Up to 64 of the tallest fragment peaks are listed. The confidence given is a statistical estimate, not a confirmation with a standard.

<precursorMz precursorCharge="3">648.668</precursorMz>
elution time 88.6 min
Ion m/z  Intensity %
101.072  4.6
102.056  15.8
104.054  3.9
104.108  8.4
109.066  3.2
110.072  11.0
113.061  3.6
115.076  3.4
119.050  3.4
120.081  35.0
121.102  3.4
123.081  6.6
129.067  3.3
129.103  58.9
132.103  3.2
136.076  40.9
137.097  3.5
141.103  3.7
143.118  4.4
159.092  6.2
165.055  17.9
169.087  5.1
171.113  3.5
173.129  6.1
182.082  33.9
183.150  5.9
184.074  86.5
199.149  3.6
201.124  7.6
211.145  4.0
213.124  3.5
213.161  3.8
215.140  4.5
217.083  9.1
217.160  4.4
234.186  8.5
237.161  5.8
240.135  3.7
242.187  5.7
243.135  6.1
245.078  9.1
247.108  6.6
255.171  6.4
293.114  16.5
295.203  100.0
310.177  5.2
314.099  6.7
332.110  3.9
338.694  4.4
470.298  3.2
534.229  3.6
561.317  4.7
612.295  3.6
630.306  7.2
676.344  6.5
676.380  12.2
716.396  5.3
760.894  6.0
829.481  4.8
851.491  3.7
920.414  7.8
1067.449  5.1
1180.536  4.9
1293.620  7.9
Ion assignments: y(1) +Y 182.082 | b(4) 561.317 | b(5) +D 676.344 | b(7) +ED 920.414 | b(8) +M[+15.9949] 1067.449 | b(8)(2+) 534.229 | b(9) +L 1180.536 | b(10) +L 1293.620 | b(12)(2+) +KV 760.894 | y(2)-18 293.114 | int KVLE 470.298 | immonium Q 101.072 | immonium E 102.056 | immonium M 104.054 | immonium Y 136.076
Putative peptide: RQYLDEDM[+15.9949]LLKVLEY
How sure: 0.99
Formula: C87H138N20O28S | Calculated mass: 1942.9710 Da | Intensity explained: 24% | Cleavages seen: 8 of 14 | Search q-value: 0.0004 | Neutral mass: 1942.982 Da | Residues the ladder does not order: R1-L4, E6-D7, K11-V12, L13-E14

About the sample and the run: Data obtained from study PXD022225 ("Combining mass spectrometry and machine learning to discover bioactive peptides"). Organism: Mus musculus. Enzyme field: none; sample not digested. Fragmentation method: HCD.